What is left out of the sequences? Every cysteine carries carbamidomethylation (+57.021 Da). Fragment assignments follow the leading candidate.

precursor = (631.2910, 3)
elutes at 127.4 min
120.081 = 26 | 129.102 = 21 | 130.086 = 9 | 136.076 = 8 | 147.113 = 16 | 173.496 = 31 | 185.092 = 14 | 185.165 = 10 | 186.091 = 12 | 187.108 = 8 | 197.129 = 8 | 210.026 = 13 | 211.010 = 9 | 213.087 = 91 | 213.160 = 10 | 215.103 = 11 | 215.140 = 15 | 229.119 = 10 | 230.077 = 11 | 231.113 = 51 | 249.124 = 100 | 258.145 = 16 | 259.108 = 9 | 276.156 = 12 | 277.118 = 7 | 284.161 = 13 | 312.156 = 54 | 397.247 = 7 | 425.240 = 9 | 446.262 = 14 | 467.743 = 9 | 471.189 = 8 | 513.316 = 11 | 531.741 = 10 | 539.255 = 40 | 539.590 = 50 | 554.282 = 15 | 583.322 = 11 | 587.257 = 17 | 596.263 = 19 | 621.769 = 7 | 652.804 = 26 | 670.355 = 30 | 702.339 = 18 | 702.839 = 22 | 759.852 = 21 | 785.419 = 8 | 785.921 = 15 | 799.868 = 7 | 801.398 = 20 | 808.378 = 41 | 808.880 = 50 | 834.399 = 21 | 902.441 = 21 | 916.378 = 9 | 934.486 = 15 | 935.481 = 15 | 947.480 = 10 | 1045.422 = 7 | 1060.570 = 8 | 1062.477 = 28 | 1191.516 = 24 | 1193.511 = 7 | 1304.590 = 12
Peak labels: 147.11 y1, 276.16 y2, 446.26 y4, 583.32 y5, 670.36 y6, 801.40 y7, 902.44 y8, 1062.48 y9, 531.74 y9++, 1191.52 y10, 596.26 y10++, 1304.59 y11, 652.80 y11++, 702.34 y12++, 759.85 y13++, 808.38 y14++, 539.26 y14+++, 277.12 b2, 129.10 y1-H2O, 130.09 y1-NH3, 258.15 y2-H2O, 587.26 y10-H2O++, 259.11 b2-H2O, 471.19 b4-H2O, 249.12 a2, 185.09 internal PD-CO, 185.17 internal VL-CO, 187.11 internal DV-CO, 213.09 internal PD, 213.16 internal VL, 215.10 internal DV, 229.12 internal VE, 312.16 internal PDV, 425.24 internal PDVL, 554.28 internal PDVLE, 120.08 imm F, 539.59 y14+++ 13C, 702.84 y12++ 13C, 808.88 y14++ 13C
Possible identities:
1. EFPDVLECTMSHAVEK (confidence 0.99)
PTMs: only the fixed ones
Molecular formula: C81H126N20O28S2
Mass error: +1.0 ppm
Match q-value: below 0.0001
Protein's organism: Mus musculus
Neutral mass: 1890.851 Da

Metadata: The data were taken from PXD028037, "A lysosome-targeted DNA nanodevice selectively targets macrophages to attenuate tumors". Sample: Mus musculus. The study asks why tumor-associated macrophages cross-present antigens poorly, linking this to hyperactive lysosomal cysteine protease activity, and tests a lysosome-targeted DNA nanodevice (E64-DNA) that inhibits these proteases in mouse tumor models. Proteomics compared whole-cell lysates of M1 and M2 bone marrow-derived macrophages and sorted M1-like and M2-like tumor-associated macrophages. The digesting enzyme was trypsin. The spectra come from Orbitrap Fusion Lumos, and fragmentation was by HCD.